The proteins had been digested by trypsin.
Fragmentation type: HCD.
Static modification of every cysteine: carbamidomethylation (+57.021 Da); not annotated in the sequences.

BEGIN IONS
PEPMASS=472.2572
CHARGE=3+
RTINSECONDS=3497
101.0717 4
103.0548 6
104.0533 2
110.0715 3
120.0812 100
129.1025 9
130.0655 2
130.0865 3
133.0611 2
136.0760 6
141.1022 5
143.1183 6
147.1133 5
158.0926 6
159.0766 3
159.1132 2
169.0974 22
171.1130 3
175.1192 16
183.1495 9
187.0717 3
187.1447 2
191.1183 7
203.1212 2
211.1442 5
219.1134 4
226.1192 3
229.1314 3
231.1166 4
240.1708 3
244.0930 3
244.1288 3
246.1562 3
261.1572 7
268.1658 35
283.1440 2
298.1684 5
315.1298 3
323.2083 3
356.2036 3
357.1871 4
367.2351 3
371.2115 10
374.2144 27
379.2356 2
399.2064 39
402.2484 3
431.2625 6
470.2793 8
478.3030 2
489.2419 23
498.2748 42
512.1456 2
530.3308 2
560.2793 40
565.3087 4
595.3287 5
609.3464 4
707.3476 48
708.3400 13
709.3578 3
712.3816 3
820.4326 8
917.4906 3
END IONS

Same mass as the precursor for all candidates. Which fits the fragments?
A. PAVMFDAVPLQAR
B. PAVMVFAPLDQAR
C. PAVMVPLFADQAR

Option C. Matched b and y ions per candidate: 6 for A, 9 for B and 13 for C.

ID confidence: very strong
Fragment ions: 101.07: immonium Q, 104.05: immonium M, 120.08: immonium F, 141.10: a2, 143.12: int(AV-CO), 158.09: y1-NH3, 159.08: int(AD-CO), 169.10: b2, 171.11: int(AV), 175.12: y1, 183.15: int(PL-CO), 187.07: int(AD), 191.12: int(FA-CO), 203.12: int(VM-CO), 211.14: int(PL), 219.11: int(FA), 229.13: y2-NH3, 231.12: int(VM), 240.17: a3, 244.09: int(DQ), 246.16: y2, 268.17: b3, 315.13: int(ADQ), 356.20: y3-H2O, 357.19: y3-NH3, 371.21: a4, 374.21: y3, 399.21: b4, 470.28: a5, 489.24: y4, 498.27: b5, 560.28: y5, 595.33: b6, 707.35: y6, 820.43: y7, 917.49: y8